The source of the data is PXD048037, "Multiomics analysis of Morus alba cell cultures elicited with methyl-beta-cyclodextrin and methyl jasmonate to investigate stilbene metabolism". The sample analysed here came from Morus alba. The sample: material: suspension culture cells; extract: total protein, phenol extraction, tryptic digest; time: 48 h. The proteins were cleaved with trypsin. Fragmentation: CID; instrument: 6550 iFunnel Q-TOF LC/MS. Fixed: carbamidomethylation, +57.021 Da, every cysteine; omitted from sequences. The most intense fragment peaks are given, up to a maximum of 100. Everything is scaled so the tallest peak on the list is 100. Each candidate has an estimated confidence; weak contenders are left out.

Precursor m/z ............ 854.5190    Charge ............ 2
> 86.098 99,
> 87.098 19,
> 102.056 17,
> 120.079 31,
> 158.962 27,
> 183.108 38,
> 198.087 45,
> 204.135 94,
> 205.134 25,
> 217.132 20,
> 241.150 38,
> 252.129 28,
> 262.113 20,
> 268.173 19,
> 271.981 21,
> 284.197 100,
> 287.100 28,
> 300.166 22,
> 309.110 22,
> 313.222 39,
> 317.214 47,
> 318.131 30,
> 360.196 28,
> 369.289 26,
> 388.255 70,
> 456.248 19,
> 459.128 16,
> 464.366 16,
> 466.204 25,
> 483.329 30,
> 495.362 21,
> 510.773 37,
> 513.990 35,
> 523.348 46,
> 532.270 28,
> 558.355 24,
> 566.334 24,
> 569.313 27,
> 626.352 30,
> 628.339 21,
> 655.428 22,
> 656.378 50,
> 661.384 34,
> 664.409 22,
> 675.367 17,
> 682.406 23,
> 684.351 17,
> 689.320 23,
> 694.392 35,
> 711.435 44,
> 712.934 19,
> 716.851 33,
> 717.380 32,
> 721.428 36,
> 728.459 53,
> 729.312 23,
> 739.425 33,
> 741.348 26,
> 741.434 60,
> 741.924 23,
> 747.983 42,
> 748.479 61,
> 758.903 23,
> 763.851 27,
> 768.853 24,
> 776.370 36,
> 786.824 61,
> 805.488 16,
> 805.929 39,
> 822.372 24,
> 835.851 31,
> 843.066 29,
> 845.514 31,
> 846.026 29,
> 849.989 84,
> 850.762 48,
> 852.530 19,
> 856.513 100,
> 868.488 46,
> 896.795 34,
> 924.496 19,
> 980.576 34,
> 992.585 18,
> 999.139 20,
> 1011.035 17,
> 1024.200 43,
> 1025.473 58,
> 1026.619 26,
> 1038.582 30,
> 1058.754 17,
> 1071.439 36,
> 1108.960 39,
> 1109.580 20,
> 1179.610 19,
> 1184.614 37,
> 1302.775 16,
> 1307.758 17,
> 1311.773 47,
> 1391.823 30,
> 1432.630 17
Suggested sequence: ILGLGDLGIQGIGIAIGK - 99%
Modifications: none; Elemental formula: C78H138N20O22; Explained intensity: 32%; Observed mass: 1707.023 Da; Residues whose order the peaks leave open: G5-L7, G11-I12, G13-I14, G17-K18
Fragment ions: y2 204.135, y3 317.214, y4 388.255, y6 558.355, y8 728.459, y9 856.513, y11 1026.619, y14 1311.773, y14²⁺ 656.378, y15²⁺ 712.934, y16²⁺ 741.434, b3 284.197, b7 682.406, b8 739.425, b9 852.530, b10 980.576, b15 1391.823, y8-NH3 711.435, b7-H2O 664.409, b8-H2O 721.428, b14-H2O 1302.775, precursor-H2O²⁺ 845.514, imm. L/I 86.098